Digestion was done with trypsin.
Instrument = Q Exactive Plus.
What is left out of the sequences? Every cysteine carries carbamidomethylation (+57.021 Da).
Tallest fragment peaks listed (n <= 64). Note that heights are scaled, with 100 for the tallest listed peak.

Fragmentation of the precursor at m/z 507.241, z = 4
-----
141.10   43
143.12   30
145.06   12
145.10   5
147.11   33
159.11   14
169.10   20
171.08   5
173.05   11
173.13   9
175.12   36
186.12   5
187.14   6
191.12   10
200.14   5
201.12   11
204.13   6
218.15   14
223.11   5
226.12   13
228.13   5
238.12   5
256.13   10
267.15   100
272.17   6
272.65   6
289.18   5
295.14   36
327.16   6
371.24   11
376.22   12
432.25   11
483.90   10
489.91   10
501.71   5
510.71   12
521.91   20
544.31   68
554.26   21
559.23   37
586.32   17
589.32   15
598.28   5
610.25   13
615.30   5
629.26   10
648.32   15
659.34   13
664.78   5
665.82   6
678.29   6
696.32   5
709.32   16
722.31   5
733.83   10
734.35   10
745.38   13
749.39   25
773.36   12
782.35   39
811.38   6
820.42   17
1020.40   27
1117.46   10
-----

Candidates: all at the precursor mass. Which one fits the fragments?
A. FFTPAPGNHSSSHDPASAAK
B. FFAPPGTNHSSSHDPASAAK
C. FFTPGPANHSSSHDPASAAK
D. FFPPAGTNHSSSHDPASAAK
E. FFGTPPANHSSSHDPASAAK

Result: B, FFAPPGTNHSSSHDPASAAK. b and y ions that find a matching peak: 9 for A, 13 for B, 9 for C, 10 for D and 9 for E.

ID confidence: 0.99
Peak annotations: 267.15 a(2) | 544.31 y(6) | 141.10 internal AP-CO | 782.35 y(16)++ | 295.14 b(2) | 147.11 y(1) | 554.26 y(17)+++ | 521.91 y(16)+++ | 169.10 internal AP | 218.15 y(2) | 659.34 y(7) | 376.22 y(4) | 773.36 y(16)-H2O++ | 201.12 y(2)-NH3 | 256.13 internal PGT | 733.83 y(15)++ | 327.16 internal PASA | 272.65 y(6)++ | 238.12 internal PGT-H2O | 696.32 y(14)-H2O++ | 200.14 y(2)-H2O | 289.18 y(3) | 145.10 y(3)++